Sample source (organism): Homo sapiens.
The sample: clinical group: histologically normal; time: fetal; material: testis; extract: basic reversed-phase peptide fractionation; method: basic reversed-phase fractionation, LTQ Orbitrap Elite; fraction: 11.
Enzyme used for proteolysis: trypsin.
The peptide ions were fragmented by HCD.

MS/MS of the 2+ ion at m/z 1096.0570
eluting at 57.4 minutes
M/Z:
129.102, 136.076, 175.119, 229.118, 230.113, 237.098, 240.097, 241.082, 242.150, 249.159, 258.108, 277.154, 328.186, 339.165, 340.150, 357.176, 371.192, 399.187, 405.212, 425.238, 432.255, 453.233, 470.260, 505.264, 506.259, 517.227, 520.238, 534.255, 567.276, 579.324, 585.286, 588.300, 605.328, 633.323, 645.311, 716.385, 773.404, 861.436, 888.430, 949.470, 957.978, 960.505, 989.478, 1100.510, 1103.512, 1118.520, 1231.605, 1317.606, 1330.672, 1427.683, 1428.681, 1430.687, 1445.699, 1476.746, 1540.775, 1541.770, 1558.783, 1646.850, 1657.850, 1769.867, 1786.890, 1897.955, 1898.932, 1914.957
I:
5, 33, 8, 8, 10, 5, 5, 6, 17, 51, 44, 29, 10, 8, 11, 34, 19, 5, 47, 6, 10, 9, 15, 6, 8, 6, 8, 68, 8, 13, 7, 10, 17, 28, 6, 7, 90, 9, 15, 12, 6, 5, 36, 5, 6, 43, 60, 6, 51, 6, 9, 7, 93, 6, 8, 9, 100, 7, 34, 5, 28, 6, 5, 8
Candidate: YLQEVIDVLETDGHFREK (prob. 99%)
PTMs: none
Error: +1.7 ppm
Share of listed intensity explained: 90%
Bonds covered: 14 of 17
Protein's organism: Homo sapiens
Order not fixed by the main ion series: Y1-L2, R16-K18
Peak assignments:
432.255 y3
579.324 y4
716.385 y5
773.404 y6
888.430 y7
989.478 y8
1118.520 y9
1231.605 y10
1330.672 y11
1445.699 y12
1558.783 y13
1657.850 y14
1786.890 y15
1914.957 y16
957.978 y16++
277.154 b2
405.212 b3
534.255 b4
633.323 b5
861.436 b7
960.505 b8
129.102 y1-H2O
1100.510 y9-H2O
1427.683 y12-H2O
1428.681 y12-NH3
1540.775 y13-H2O
1541.770 y13-NH3
1769.867 y15-NH3
517.227 b4-NH3
1897.955 b16-H2O
1898.932 b16-NH3
949.470 b16-H2O++
249.159 a2
506.259 a4
605.328 a5
229.118 internal-EV
230.113 internal-QE-CO
240.097 internal-QE-H2O
242.150 internal-LQ
258.108 internal-QE
328.186 internal-VID
339.165 internal-QEV-H2O
357.176 internal-QEV
371.192 internal-LQE
470.260 internal-LQEV
136.076 immonium Y